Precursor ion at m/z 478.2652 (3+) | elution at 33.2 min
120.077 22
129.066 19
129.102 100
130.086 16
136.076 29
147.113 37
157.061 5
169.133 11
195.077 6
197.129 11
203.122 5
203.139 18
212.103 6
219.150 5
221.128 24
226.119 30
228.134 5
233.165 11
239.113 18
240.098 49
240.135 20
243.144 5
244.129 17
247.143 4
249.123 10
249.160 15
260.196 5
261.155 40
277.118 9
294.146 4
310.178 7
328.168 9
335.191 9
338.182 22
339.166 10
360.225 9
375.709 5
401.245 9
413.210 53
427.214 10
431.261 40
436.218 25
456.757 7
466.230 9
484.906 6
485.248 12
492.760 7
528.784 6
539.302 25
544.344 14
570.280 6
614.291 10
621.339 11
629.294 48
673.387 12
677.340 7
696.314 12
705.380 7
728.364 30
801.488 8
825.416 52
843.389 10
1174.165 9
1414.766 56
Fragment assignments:
mz,ion
147.113,y1
261.155,y2
360.225,y3
431.261,y4
544.344,y5
673.387,y6
801.488,y7
401.245,y7 2+
539.302,y9 2+
129.102,y1-H2O
130.086,y1-NH3
243.144,y2-H2O
244.129,y2-NH3
456.757,y8-H2O 2+
239.113,b2-H2O
240.098,b2-NH3
338.182,b3-H2O
339.166,b3-NH3
485.248,b4-H2O
614.291,b5-H2O
436.218,b7-H2O 2+
492.760,b8-H2O 2+
Rank 1: QQVFEKELAVNK
Certainty: 0.99
Elemental formula: C64H105N17O20
Mass error: +1.1 ppm
Cleavages seen: 8 of 11
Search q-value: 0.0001
Neutral mass: 1431.774 Da
Another precursor seems to contribute: MPVYMSTK (2+, m/z 478.73): b3 328.168, y3 335.191, y4 466.230, y5 629.294, y6 728.364, y7 825.416

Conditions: The enzyme used for digestion was trypsin. Acquisition was done on Q Exactive.